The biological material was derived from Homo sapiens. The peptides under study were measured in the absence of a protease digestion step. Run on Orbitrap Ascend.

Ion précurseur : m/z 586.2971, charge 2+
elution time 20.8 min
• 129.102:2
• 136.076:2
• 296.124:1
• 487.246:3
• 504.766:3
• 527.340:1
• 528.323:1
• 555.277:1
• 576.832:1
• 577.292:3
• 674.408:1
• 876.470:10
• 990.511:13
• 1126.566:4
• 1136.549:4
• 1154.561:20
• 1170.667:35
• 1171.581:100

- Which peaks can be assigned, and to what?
  296.124 is y2, 527.340 is b4, 674.408 is b5, 876.470 is b7, 990.511 is b8, 487.246 is b8-NH3^2, 577.292 is prec-H2O^2, 1171.581 is prec, 136.076 is immonium Y

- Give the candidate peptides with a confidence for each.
  1. RKNKFSDNY (near certain, 99%)

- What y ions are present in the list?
  y2.

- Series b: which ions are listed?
  b4, b5, b7 and b8.